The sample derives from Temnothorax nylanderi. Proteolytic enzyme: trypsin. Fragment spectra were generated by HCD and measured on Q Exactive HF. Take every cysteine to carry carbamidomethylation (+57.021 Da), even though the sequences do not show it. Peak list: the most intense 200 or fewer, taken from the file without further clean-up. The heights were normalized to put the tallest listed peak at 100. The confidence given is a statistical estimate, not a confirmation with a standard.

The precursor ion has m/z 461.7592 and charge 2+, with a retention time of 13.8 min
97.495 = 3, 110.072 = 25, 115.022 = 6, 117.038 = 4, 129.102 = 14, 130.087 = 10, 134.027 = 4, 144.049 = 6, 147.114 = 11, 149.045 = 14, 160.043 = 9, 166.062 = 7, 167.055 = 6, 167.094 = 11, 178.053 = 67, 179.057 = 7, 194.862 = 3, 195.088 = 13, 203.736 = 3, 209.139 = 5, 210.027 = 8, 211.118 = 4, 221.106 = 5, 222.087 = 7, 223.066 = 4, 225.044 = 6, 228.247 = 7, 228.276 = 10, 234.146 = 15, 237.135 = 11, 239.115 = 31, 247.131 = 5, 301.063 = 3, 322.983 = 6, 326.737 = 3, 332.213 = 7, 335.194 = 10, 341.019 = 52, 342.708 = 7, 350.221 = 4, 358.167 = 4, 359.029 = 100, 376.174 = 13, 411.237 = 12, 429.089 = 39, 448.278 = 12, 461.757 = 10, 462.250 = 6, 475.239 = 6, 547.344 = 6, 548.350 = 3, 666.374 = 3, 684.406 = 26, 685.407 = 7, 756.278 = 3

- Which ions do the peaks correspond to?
  imm. H	110.07
y1-H2O	129.10
y1-NH3	130.09
y1	147.11
a2	211.12
b2-H2O	221.11
y2	234.15
b2	239.12
y3	335.19
y6++	342.71
int HVL	350.22
b3-H2O	358.17
b3	376.17
y7++	411.24
y4	448.28
b4	475.24
y5	547.34
y5 iso1	548.35
y6	684.41
y6 iso1	685.41

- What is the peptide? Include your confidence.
  THHVLTSK
ID confidence: 99%
Other possibilities: none in contention

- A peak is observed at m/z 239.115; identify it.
  The identity of the m/z 239.115 peak is b2: the first 2 residues (TH), charge 1+.

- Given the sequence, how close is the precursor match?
  The calculated value is m/z 461.7589, and the resulting error is +0.7 ppm.

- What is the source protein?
  Vitellogenin-3-like (LOC112454809, A0A6J1PTF0, Temnothorax curvispinosus), residues 382 to 389; the same sequence is also encoded elsewhere (other genes: 1).

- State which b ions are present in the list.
  b2, b3 and b4.